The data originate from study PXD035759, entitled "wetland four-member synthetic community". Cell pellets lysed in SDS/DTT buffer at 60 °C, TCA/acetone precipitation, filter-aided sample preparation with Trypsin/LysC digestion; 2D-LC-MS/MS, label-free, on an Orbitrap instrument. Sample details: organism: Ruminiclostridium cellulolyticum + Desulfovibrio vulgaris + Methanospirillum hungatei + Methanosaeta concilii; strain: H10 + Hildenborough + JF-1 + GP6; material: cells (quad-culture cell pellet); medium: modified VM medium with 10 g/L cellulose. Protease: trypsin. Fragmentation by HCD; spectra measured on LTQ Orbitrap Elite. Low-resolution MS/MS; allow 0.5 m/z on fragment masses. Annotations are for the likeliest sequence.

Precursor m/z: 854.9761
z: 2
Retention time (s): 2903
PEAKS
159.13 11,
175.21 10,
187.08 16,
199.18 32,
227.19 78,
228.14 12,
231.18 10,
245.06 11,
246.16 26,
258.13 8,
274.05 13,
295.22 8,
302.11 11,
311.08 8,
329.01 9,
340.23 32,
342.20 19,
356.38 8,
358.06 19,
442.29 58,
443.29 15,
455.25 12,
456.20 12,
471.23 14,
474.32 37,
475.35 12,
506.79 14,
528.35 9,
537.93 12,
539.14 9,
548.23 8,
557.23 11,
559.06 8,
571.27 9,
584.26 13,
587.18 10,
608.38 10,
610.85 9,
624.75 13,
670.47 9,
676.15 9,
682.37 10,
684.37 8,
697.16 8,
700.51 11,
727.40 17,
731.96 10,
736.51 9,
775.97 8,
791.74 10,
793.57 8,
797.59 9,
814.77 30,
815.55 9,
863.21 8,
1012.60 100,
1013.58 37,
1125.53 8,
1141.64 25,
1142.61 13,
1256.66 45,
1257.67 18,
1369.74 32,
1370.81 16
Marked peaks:
175.21 y1 +R
246.16 y2 +A
442.29 y4 +PV
557.23 y5 +D
670.47 y6 +L
727.40 y7 +G
1012.60 y10 +PTS
506.79 y10^2+
1141.64 y11 +E
571.27 y11^2+
1256.66 y12 +D
1369.74 y13 +L
227.19 b2 +LL
340.23 b3 +I
199.18 a2
443.29 y4 isotope
1013.58 y10 isotope
1142.61 y11 isotope
1257.67 y12 isotope
1370.81 y13 isotope
Suggested sequence: LLILDEPTSGLDPVAR
Reliability: confident
Modifications: none
Molecular formula: C76H129N19O25
Precursor error: -1.8 ppm
Matched intensity: 54%
Bonds covered: 11 of 15
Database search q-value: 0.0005
Taxon: Ruminiclostridium cellulolyticum
Precursor neutral mass: 1707.938 Da
Stretches of unproven order: P7-S9, P13-V14